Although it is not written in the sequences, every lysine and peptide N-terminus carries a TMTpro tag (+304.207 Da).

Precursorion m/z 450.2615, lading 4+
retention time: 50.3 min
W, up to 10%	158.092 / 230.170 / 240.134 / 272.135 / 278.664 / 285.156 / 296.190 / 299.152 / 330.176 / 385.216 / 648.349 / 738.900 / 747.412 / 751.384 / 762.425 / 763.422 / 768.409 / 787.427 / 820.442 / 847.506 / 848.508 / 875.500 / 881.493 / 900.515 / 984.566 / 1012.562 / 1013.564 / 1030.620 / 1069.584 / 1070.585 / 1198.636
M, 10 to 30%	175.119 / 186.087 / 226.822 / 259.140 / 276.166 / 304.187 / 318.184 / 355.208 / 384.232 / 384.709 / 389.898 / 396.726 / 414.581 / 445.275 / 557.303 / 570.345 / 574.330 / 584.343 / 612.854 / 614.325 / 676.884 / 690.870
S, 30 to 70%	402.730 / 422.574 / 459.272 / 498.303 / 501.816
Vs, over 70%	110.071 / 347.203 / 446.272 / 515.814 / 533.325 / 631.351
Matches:
1. IDDRLIHGQVATR: near certain
Calculated monoisotopic mass: 1797.0182 Da; Bonds covered: 12 of 12; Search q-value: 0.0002
Interpreted peaks: Imm-H (110.071) | y1-NH3 (158.092) | y1 (175.119) | internal GQ (186.087) | y2-NH3 (259.140) | internal DR (272.135) | y2 (276.166) | y5-H2O(2+) (278.664) | internal GQV (285.156) | y3-NH3 (330.176) | y3 (347.203) | y10(3+) (384.232) | y7(2+) (384.709) | internal DRL (385.216) | b7(3+) (389.898) | b4(2+) (402.730) | y11(3+) (422.574) | y4 (446.272) | b5(2+) (459.272) | internal DRLI (498.303) | b6(2+) (515.814) | b2 (533.325) | y5-NH3 (557.303) | y5 (574.330) | b7(2+) (584.343) | b8(2+) (612.854) | y6-NH3 (614.325) | y6 (631.351) | b3 (648.349) | b9(2+) (676.884) | y12(2+) (690.870) | y7-NH3 (751.384) | y7 (768.409) | b4-NH3 (787.427) | y8 (881.493) | b5-NH3 (900.515) | b6 (1030.620)

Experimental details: The digesting enzyme was trypsin. The instrument was Orbitrap Fusion Lumos.